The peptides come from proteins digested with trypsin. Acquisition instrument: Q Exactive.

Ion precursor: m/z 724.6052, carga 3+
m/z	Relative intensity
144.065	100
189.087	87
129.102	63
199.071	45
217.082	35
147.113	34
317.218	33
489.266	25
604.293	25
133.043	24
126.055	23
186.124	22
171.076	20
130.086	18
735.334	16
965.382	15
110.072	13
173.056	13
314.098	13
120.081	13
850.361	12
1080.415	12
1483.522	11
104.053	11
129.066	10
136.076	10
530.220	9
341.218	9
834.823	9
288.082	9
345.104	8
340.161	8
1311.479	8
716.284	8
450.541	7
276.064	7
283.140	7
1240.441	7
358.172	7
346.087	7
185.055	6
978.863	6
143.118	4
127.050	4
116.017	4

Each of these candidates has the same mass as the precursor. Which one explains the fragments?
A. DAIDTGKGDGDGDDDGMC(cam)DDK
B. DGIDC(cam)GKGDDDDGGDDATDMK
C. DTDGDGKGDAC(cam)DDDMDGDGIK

DTDGDGKGDAC(cam)DDDMDGDGIK, listed as C. Matched b and y ion counts: 2 for A, 3 for B and 13 for C.

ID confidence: very strong, 99%
Explained peaks: imm(M) (104.053), y1-H2O (129.102), y1-NH3 (130.086), imm(C(cam)) (133.043), y1 (147.113), DG internal (173.056), GK internal (186.124), a2 (189.087), b2-H2O (199.071), b2 (217.082), C(cam)D internal (276.064), DGD internal (288.082), b3-H2O (314.098), y3 (317.218), DGDG internal (345.104), DDD internal (346.087), GDGK internal (358.172), y5 (489.266), y6 (604.293), y7 (735.334), y16++ (834.823), y8 (850.361), y9 (965.382), y10 (1080.415), y11 (1240.441), y12 (1311.479), y14 (1483.522)